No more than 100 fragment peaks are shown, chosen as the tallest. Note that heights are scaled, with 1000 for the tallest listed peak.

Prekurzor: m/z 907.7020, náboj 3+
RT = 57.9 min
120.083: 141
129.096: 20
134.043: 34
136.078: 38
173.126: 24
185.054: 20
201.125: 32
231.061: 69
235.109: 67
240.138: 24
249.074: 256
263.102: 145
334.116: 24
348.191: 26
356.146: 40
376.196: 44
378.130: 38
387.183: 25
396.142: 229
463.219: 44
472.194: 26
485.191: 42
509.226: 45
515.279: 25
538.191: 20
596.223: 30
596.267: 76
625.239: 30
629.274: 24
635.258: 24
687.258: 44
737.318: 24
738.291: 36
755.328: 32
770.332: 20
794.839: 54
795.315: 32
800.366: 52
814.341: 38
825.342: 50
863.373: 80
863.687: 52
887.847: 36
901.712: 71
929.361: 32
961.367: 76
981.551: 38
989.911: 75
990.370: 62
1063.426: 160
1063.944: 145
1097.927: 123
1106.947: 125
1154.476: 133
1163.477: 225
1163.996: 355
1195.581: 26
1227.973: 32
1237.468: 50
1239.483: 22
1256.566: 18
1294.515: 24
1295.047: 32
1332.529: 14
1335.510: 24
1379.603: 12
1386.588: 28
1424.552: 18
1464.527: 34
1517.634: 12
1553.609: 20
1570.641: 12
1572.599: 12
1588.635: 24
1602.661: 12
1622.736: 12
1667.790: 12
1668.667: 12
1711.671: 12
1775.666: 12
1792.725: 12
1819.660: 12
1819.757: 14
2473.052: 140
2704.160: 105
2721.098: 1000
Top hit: EEEKKEEPEEESDGEM[Oxidation]GFSLFDD (99%)
Modifications: oxidation on M16; Formula: C113H165N25O51S; Monoisotopic mass: 2720.0807 Da; Precursor mass error: +1.3 ppm; Bonds covered: 13 of 22; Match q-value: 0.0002; Measured neutral mass: 2720.084 Da; Order not fixed by the main ion series: E1-E6, P8-E10, G14-E15, G17-F18
Identified fragments:
imm. F: 120.08
y1: 134.04
y2-H2O: 231.06
int FS: 235.11
y2: 249.07
int FD: 263.10
int FSL: 348.19
int EEP: 356.15
y3-H2O: 378.13
b6^2: 387.18
y3: 396.14
int SLFD: 463.22
y4: 509.23
int EEKK: 515.28
y5: 596.27
b10^2: 629.27
b12^2: 737.32
b13^2: 794.84
b14-H2O^2: 814.34
b15^2: 887.85
parent-H2O^3: 901.71
y8-H2O: 929.36
b16^2: 961.37
b18^2: 1063.43
b19-H2O^2: 1097.93
b19^2: 1106.95
b20-H2O^2: 1154.48
b20^2: 1163.48
b22^2: 1294.52
y12: 1335.51
b11: 1386.59
y13: 1464.53
b13-H2O: 1570.64
b13: 1588.64
y16: 1819.66
b21: 2473.05
parent: 2721.10

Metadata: Recorded for this sample: organism: Hordeum vulgare; strain: Golden Promise; material: embryo; extract: phosphopeptide enrichment (HAMMOC, titania). The digest was prepared with trypsin. Note that the instrument was TripleTOF 5600.